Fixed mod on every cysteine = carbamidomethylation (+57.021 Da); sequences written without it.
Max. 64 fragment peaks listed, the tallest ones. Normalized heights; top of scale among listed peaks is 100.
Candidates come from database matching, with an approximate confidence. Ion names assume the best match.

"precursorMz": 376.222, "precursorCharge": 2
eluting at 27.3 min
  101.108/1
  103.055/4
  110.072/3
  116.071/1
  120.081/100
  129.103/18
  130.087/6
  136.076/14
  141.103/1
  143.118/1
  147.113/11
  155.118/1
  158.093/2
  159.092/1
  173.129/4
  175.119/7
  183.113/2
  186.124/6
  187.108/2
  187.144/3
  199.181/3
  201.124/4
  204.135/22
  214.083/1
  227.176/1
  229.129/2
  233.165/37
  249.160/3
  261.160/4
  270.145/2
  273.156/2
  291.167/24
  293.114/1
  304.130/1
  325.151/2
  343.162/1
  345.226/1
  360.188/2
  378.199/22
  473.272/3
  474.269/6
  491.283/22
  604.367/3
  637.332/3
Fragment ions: 147.113 -> y1, 204.135 -> y2, 291.167 -> y3, 378.199 -> y4, 491.283 -> y5, 604.367 -> y6, 261.160 -> b2, 129.103 -> y1-H2O, 130.087 -> y1-NH3, 186.124 -> y2-H2O, 187.108 -> y2-NH3, 273.156 -> y3-H2O, 360.188 -> y4-H2O, 473.272 -> y5-H2O, 233.165 -> a2, 173.129 -> LS-CO internal, 183.113 -> LS-H2O internal, 199.181 -> IL-CO internal, 201.124 -> LS internal, 227.176 -> IL internal, 101.108 -> imm(K), 120.081 -> imm(F)
Top hit: FILSSGK
Estimated probability: 99%
Mods: none
Theoretical neutral mass: 750.4276 Da
Bonds covered: 6 of 6
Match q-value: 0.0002
Precursor neutral mass: 750.429 Da
Residues the ladder does not order: none

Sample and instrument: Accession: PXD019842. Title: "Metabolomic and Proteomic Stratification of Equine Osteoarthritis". The sample was obtained from Equus caballus. Sample conditions: material: synovial fluid; extract: native (no depletion). The digestion used trypsin. Instrument = Q Exactive.